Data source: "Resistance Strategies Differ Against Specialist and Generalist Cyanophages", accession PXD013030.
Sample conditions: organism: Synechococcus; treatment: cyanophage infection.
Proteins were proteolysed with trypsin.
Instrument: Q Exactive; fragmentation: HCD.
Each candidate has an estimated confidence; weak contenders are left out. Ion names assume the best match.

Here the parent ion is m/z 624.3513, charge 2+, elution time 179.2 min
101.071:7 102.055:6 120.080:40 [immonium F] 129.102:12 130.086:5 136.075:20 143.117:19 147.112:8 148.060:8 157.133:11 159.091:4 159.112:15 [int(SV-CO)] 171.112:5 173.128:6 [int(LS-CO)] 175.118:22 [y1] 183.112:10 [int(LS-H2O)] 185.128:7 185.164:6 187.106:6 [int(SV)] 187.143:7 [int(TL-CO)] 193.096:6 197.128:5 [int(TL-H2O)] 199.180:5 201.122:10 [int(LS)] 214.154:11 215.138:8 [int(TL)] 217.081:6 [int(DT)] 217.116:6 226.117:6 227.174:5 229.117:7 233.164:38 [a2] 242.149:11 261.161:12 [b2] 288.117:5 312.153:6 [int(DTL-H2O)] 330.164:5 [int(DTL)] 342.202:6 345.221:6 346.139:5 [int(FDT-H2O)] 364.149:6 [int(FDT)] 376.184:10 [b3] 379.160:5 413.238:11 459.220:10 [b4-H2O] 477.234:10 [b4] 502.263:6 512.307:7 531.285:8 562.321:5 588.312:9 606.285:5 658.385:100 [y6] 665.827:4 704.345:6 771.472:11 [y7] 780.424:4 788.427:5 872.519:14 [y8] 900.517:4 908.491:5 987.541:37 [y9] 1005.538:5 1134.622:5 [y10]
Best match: LFDTLPLSSVR, 0.99
Monoisotopic mass: 1246.6921 Da
Share of listed intensity explained: 59%
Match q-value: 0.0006
Specificity: one end was not made by the enzyme
Order not fixed by the main ion series: P6-V10